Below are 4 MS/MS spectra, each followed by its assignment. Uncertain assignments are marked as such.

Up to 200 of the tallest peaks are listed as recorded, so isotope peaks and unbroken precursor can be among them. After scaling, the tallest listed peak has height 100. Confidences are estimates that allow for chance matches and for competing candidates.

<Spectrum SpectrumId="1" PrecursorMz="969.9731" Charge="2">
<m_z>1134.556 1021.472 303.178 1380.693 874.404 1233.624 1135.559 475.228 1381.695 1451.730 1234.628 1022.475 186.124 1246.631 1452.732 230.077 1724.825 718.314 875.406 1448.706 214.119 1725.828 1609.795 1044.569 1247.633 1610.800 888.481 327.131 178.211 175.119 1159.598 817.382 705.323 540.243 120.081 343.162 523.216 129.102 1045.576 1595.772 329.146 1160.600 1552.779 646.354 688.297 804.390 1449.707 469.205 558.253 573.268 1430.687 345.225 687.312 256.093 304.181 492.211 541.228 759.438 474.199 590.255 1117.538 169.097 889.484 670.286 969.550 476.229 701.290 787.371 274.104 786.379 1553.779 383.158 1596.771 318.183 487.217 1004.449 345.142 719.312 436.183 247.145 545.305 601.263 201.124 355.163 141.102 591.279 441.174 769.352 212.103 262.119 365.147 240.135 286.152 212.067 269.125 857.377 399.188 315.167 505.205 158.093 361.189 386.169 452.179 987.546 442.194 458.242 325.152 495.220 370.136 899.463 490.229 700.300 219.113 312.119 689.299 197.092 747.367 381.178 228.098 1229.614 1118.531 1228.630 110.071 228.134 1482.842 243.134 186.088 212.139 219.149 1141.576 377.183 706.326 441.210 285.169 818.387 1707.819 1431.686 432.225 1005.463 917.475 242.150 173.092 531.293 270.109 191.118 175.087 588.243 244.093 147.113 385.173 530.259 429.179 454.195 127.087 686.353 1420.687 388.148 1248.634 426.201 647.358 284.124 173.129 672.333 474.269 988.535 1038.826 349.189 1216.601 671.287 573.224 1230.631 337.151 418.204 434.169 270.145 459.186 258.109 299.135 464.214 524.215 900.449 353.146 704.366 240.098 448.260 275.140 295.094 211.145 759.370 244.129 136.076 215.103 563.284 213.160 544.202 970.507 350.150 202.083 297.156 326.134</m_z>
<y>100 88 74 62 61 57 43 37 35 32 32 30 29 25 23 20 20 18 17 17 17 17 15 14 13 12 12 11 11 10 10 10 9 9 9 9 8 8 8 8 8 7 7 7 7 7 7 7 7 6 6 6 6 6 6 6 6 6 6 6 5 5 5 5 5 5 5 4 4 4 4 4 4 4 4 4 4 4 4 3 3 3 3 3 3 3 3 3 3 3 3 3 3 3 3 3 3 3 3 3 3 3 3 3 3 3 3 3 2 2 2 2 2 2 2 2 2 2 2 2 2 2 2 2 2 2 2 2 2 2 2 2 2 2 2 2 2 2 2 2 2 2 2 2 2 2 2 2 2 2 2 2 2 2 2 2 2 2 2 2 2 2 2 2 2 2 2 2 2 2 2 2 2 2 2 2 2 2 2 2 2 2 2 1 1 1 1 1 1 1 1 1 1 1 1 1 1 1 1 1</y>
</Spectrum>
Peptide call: DNLFW(ox)SDGVEITAEGIR isolated at M+1 [almost certain, 99%]
Elemental formula: C85H128N22O30; Calculated monoisotopic mass: 1936.9167 Da; Precursor neutral mass: 1937.932 Da (M+1 peak)
Interpreted peaks: 120.08 (immonium F), 158.09 (y1-17), 175.12 (y1), 202.08 (a2), 212.07 (b2-18), 230.08 (b2), 315.17 (a3), 325.15 (b3-18), 326.13 (b3-17), 343.16 (b3), 345.23 (y3), 474.27 (y4), 490.23 (b4), 545.31 (y5), 646.35 (y6), 647.36 (y6 isotope), 759.44 (y7), 888.48 (y8), 889.48 (y8 isotope), 987.55 (y9), 988.54 (y9 isotope), 1044.57 (y10), 1045.58 (y10 isotope), 1159.60 (y11), 1160.60 (y11 isotope), 1228.63 (y12-18), 1229.61 (y12-17), 1230.63 (y12-17 isotope), 1246.63 (y12), 1247.63 (y12 isotope), 1248.63 (y12 2nd isotope), 1430.69 (y13-18), 1431.69 (y13-18 isotope), 1448.71 (y13), 1449.71 (y13 isotope), 1595.77 (y14), 1596.77 (y14 isotope)

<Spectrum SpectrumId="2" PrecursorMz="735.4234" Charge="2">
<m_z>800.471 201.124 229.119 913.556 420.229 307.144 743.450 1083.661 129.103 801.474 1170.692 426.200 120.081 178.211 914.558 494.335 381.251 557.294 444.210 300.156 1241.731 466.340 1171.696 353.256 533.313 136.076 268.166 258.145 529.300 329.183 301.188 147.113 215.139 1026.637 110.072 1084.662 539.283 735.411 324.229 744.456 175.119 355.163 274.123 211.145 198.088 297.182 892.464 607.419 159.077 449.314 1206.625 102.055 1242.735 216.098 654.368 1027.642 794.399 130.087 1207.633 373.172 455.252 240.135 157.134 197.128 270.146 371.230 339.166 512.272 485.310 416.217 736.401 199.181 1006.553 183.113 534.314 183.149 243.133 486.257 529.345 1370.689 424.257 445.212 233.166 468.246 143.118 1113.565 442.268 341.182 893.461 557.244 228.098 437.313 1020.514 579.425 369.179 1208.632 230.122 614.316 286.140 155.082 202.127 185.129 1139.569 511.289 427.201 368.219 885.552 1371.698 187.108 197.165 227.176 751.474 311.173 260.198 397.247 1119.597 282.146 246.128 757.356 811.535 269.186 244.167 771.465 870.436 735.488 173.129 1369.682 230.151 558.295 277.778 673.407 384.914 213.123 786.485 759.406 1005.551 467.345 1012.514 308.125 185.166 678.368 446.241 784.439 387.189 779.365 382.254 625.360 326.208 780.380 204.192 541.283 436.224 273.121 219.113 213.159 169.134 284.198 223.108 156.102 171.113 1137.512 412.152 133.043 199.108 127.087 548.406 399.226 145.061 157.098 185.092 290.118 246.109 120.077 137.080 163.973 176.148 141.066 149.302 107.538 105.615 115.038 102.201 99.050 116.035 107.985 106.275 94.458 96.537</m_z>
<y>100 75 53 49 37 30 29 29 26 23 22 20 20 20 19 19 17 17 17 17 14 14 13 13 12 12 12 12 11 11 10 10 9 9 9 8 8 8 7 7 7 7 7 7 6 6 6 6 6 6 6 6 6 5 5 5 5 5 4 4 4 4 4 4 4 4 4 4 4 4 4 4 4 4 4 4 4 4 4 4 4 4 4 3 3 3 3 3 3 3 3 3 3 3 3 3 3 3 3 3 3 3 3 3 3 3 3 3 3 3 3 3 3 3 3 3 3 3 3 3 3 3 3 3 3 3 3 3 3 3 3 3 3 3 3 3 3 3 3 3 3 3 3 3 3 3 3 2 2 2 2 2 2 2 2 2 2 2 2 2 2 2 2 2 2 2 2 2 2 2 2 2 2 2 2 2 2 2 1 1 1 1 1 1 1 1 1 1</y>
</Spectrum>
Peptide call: unassigned
Precursor neutral mass: 1468.832 Da

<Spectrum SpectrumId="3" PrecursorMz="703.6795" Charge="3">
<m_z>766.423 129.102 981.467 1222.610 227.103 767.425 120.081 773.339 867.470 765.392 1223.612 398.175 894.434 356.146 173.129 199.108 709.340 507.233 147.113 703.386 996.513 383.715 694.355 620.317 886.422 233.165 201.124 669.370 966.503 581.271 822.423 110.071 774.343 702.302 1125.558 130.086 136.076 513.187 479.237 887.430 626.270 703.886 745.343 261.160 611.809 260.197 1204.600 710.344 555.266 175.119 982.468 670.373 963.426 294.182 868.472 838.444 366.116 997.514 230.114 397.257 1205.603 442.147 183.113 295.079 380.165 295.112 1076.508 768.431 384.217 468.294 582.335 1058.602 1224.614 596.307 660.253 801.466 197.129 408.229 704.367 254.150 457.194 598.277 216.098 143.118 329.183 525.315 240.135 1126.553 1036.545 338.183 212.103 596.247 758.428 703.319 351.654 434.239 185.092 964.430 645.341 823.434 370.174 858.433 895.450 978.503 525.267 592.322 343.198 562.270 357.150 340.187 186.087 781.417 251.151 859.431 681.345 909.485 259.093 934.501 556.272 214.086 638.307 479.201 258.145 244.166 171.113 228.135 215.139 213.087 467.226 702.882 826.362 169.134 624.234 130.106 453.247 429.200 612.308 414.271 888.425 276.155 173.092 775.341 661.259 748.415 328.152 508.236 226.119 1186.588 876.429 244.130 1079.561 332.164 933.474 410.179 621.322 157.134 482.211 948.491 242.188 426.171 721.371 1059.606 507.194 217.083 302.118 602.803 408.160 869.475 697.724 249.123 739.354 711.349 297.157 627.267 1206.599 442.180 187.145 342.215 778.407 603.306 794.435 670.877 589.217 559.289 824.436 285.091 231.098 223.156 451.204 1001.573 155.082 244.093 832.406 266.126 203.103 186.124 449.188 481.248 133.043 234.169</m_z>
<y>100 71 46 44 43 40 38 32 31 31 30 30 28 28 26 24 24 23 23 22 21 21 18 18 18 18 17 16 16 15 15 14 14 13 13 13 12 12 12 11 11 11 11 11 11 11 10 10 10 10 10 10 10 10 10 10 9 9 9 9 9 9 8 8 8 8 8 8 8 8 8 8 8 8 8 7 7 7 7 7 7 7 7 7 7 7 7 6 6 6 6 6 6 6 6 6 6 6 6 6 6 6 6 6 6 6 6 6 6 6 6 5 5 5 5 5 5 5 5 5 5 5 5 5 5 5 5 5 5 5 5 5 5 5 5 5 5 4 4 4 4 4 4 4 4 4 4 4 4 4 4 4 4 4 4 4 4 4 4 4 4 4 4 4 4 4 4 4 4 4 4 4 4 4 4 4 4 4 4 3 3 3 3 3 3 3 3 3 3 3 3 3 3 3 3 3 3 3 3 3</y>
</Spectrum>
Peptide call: LFFM(ox)M(ox)ALPEETPSNAHIK isolated at M+1 [almost certain, 99%]
Elemental formula: C95H146N22O28S2; Calculated monoisotopic mass: 2107.0118 Da; Precursor neutral mass: 2108.017 Da (M+1 peak)
Interpreted peaks: 110.07 (immonium H), 120.08 (immonium F), 129.10 (y1-18), 130.09 (y1-17), 130.11 (y1-18 isotope), 147.11 (y1), 233.17 (a2), 234.17 (a2 isotope), 242.19 (y2-18), 260.20 (y2), 261.16 (b2), 328.15 (internal ETP), 332.16 (internal M(ox)AL), 340.19 (internal LPE), 356.15 (internal PEE), 357.15 (internal PEE isotope), 366.12 (internal M(ox)M(ox)A), 370.17 (internal PSNA), 383.72 (y7^2), 384.22 (y7^2 isotope), 397.26 (y3), 408.23 (b3), 410.18 (internal SNAH), 434.24 (y8^2), 442.15 (internal FM(ox)M(ox)), 442.18 (internal FFM(ox)), 457.19 (internal PEET), 468.29 (y4), 479.20 (internal M(ox)M(ox)AL), 507.23 (internal PSNAH), 508.24 (internal PSNAH isotope), 513.19 (internal FM(ox)M(ox)A), 555.27 (b4), 556.27 (b4 isotope), 582.34 (y5), 589.22 (internal FFM(ox)M(ox)), 602.80 (y11-18^2), 603.31 (y11-18^2 isotope), 611.81 (y11^2), 612.31 (y11^2 isotope), 620.32 (internal PSNAHI), 621.32 (internal PSNAHI isotope), 638.31 (b5-64), 669.37 (y6), 670.37 (y6 isotope), 709.34 (b6-64), 710.34 (b6-64 isotope), 711.35 (b6-64 2nd isotope), 745.34 (a6), 748.42 (y7-18), 766.42 (y7), 767.43 (y7 isotope), 768.43 (y7 2nd isotope), 773.34 (b6), 774.34 (b6 isotope), 775.34 (b6 2nd isotope), 822.42 (b7-64), 823.43 (b7-64 isotope), 824.44 (b7-64 2nd isotope), 858.43 (a7), 859.43 (a7 isotope), 867.47 (y8), 868.47 (y8 isotope), 869.48 (y8 2nd isotope), 886.42 (b7), 887.43 (b7 isotope), 888.43 (b7 2nd isotope), 978.50 (y9-18), 981.47 (b17^2), 996.51 (y9), 997.51 (y9 isotope), 1125.56 (y10), 1126.55 (y10 isotope), 1204.60 (y11-18), 1205.60 (y11-18 isotope), 1206.60 (y11-18 2nd isotope), 1222.61 (y11), 1223.61 (y11 isotope), 1224.61 (y11 2nd isotope)

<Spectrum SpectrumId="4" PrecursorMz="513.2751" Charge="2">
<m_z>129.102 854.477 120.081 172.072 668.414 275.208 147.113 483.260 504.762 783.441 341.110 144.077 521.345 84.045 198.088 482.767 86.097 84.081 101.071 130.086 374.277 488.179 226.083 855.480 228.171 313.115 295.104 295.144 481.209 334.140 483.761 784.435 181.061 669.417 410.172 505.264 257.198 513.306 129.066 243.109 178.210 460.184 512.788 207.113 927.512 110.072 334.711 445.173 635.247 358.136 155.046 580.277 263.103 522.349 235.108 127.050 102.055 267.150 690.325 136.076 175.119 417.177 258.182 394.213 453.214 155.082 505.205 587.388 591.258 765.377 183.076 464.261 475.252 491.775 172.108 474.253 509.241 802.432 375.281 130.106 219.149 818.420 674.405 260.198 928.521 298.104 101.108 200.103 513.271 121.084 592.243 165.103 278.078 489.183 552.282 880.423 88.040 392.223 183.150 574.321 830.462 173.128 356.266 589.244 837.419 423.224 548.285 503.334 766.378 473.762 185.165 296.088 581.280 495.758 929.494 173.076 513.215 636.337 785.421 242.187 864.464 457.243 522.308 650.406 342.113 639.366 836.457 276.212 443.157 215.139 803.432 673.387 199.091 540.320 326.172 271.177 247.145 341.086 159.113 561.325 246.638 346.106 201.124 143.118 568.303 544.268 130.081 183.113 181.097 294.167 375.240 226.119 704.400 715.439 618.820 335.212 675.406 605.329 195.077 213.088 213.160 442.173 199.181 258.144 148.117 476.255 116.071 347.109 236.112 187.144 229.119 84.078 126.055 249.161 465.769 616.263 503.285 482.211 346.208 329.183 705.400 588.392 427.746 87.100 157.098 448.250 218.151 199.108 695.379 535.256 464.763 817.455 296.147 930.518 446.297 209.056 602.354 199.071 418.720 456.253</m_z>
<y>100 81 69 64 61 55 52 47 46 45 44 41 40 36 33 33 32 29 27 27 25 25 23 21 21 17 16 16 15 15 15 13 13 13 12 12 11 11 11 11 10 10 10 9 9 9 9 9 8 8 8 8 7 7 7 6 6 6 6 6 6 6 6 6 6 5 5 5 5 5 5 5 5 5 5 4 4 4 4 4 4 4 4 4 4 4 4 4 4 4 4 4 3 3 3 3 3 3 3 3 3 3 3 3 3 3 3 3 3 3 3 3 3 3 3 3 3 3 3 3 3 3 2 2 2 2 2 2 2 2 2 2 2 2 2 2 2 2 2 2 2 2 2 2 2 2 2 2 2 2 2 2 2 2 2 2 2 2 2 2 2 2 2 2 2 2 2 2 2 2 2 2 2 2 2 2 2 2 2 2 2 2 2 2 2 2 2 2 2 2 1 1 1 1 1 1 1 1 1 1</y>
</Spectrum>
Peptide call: (ac)-Q(deam)ADFFVKK [about even, 60%]; or (ac)-QADFFVKK isolated at M+1 [less likely, 30%]
The 1 Da shift has two readings: isotope or deamidation.
Precursor neutral mass: 1024.536 Da
Interpreted peaks under the best match: 84.08 (immonium K-17), 88.04 (immonium D), 101.11 (immonium K), 120.08 (immonium F), 121.08 (immonium F isotope), 129.10 (y1-18), 130.09 (y1-17), 130.11 (y1-18 isotope), 147.11 (y1), 148.12 (y1 isotope), 257.20 (y2-18), 258.18 (y2-17), 275.21 (y2), 276.21 (y2 isotope), 334.14 (internal ADF), 334.71 (y5^2), 335.21 (y5^2 isotope), 356.27 (y3-18), 374.28 (y3), 375.24 (internal FVK), 375.28 (y3 isotope), 392.22 (y6^2), 394.21 (internal FFV), 410.17 (internal DFF), 427.75 (y7^2), 481.21 (internal ADFF), 482.21 (internal ADFF isotope), 503.33 (y4-18), 509.24 (internal DFFV), 513.27 (precursor^2), 521.35 (y4), 522.31 (internal FFVK), 522.35 (y4 isotope), 668.41 (y5), 669.42 (y5 isotope), 783.44 (y6), 784.44 (y6 isotope), 854.48 (y7), 855.48 (y7 isotope)

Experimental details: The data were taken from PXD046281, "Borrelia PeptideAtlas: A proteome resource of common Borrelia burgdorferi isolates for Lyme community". Sample source (organism): Borreliella burgdorferi.